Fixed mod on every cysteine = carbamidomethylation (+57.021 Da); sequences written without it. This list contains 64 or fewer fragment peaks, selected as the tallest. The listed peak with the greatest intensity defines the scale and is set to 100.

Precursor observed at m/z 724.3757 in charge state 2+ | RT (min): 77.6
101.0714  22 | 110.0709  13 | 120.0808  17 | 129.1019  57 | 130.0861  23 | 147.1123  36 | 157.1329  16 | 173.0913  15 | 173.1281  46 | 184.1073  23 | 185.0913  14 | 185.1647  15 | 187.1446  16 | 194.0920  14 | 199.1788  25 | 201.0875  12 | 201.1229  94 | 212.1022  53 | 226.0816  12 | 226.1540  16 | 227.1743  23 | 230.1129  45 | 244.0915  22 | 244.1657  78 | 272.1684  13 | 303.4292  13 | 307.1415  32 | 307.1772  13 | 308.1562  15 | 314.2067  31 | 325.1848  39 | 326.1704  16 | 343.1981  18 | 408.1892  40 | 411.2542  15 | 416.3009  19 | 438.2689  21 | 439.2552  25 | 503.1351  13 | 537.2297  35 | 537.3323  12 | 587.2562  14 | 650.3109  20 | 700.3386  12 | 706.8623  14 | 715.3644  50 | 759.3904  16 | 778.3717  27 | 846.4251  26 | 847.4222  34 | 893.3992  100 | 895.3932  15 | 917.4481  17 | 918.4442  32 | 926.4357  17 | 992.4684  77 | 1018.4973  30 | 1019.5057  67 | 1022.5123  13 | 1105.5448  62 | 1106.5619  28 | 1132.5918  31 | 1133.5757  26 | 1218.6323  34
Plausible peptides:
  QTILVDQIETCK (near certain, 99%)
Modifications: only the fixed ones
Elemental formula: C61H106N16O22S
Calculated monoisotopic mass: 1446.7388 Da
Mass error: -1.4 ppm
Matched intensity: 50%
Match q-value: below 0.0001
Taxon: Bacillus atrophaeus
Order not fixed by the main ion series: Q1-T2
Marked peaks: 893.3992 -> y7, 992.4684 -> y8, 1105.5448 -> y9, 129.1019 -> y1-H2O, 212.1022 -> b2-H2O, 715.3644 -> precursor-H2O++, 230.1129 -> b2, 408.1892 -> y3, 325.1848 -> b3-H2O, 147.1123 -> y1, 537.2297 -> y4, 1218.6323 -> y10, 307.1415 -> y2, 778.3717 -> y6, 439.2552 -> b4-NH3, 199.1788 -> IL-CO internal, 130.0861 -> y1-NH3, 227.1743 -> IL internal, 244.0915 -> DQ internal, 101.0714 -> a1, 438.2689 -> b4-H2O, 650.3109 -> y5, 343.1981 -> b3, 326.1704 -> b3-NH3, 537.3323 -> b5-H2O

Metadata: The sample comes from Bacillus atrophaeus ATCC 9372. The sample: strain: ATCC 9372; material: spores; extract: SDS-PAGE single band, trypsin digest. Enzyme used for proteolysis: trypsin. The instrument in this experiment was Q Exactive HF.